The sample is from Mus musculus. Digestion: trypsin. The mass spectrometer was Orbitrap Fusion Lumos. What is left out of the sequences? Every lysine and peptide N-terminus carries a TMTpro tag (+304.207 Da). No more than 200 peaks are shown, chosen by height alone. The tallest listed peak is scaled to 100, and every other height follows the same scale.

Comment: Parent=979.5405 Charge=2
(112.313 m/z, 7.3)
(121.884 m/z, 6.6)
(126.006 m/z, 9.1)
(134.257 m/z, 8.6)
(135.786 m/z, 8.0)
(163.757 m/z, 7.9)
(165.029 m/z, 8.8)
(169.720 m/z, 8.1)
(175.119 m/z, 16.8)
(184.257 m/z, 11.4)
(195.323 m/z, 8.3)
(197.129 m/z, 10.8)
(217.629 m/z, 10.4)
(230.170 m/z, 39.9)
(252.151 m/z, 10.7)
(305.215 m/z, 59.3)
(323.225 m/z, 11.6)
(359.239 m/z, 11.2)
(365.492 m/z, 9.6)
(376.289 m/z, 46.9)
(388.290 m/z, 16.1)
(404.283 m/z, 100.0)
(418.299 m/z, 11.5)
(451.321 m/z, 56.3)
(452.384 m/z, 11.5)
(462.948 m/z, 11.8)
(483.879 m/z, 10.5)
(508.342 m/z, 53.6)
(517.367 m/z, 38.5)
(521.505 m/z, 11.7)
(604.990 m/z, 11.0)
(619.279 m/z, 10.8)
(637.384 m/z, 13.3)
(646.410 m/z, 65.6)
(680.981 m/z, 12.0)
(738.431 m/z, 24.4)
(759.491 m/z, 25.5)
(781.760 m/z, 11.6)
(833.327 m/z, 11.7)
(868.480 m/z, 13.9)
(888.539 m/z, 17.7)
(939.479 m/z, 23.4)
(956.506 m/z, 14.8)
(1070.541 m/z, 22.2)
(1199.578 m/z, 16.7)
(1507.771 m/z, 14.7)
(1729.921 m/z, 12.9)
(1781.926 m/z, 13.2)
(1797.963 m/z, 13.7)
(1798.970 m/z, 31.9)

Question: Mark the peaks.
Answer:
mz,ion
451.321,y1
508.342,y2
637.384,y3
738.431,y4
956.506,y5
1070.541,y6
1199.578,y7
404.283,b1
517.367,b2
646.410,b3
759.491,b4
888.539,b5
1507.771,b10
939.479,y5-NH3
376.289,a1
305.215,whole tag

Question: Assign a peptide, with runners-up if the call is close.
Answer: VIELENW(diox)TEGK
Reliability: 90%

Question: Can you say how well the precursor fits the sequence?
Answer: That is an error of +0.6 ppm, since the calculated m/z is 979.5400.